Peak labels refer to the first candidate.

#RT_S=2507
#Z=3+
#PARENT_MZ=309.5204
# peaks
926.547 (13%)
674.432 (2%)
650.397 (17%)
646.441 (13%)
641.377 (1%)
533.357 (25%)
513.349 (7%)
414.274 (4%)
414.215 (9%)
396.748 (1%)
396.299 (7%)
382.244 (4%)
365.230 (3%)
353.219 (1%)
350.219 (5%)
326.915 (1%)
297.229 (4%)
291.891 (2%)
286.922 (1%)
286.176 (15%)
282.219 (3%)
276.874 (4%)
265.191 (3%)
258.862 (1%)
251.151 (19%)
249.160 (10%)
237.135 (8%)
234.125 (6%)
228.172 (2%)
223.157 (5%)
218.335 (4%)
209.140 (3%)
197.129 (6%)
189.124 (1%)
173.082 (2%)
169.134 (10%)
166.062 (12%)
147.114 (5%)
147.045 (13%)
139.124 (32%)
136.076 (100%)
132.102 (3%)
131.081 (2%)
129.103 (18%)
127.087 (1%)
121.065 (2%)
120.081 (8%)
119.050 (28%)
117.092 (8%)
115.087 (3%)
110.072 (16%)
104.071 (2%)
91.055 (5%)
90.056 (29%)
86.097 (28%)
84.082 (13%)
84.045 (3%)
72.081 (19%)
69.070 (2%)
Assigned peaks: 90.056 [y(1)], 189.124 [y(2)], 286.176 [y(3)], 414.274 [y(4)], 513.349 [y(5)], 650.397 [y(6)], 382.244 [y(7)^2+], 414.215 [b(3)], 641.377 [b(5)], 249.160 [a(2)], 926.547 [parent], 169.134 [internal PV-CO], 197.129 [internal PV], 209.140 [internal HV-CO], 223.157 [internal IH-CO], 228.172 [internal VK], 237.135 [internal HV], 251.151 [internal IH], 350.219 [internal IHV], 365.230 [internal HVK], 72.081 [imm V], 84.082 [imm K-NH3], 86.097 [imm L/I], 110.072 [imm H], 136.076 [imm Y]
Best match: YIHVKPVA (firm)
Modifications: none
Explained intensity: 61%
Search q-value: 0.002
Protein: Replication factor C subunit 1 (RFC1, P35251)
Residues: 889-896
Taxon: Homo sapiens
Measured neutral mass: 925.539 Da
Stretches of unproven order: none

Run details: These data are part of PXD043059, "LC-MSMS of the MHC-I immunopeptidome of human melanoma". The sample originates from Homo sapiens. Sample details: extract: MHC class I immunoprecipitated peptides. No digest: the peptides were measured without adding a protease. MS/MS acquired on orbitrap.